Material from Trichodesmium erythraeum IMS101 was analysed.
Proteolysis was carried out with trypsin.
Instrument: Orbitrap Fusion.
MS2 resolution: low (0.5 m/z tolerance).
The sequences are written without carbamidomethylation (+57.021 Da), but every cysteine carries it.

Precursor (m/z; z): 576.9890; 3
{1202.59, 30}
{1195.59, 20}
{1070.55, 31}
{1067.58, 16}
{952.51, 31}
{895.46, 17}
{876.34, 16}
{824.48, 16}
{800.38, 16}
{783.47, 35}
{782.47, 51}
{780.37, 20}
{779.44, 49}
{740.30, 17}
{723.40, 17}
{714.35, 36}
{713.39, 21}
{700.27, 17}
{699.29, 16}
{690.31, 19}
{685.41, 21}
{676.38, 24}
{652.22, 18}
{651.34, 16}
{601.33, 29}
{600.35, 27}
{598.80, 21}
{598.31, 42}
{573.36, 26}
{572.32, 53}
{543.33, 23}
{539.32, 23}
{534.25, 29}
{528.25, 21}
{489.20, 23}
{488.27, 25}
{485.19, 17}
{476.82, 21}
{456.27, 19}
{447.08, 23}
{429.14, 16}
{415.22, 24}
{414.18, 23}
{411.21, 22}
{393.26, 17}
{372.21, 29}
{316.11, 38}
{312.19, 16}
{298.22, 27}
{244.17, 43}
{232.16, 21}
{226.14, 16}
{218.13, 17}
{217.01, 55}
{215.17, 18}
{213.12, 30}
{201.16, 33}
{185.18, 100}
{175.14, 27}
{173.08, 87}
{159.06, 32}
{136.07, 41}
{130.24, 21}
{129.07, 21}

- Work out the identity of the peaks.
  244.17	y2
372.21	y3
572.32	y5
685.41	y6
782.47	y7
1070.55	y10
601.33	y11^2
651.34	y12^2
213.12	b2
429.14	b4
528.25	b5
129.07	y1-H2O
226.14	y2-H2O
411.21	b4-H2O
185.18	a2
573.36	y5+i

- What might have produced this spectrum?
  IVSEVMSSNPITVKPK (very strong)

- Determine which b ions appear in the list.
  b2, b4 and b5.

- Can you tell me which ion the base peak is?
  The peak at m/z 185.18 is assigned to a2, which represents the first 2 residues (IV), charge 1+, minus CO.

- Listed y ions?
  y2, y3, y5, y6, y7, y10, y11 and y12.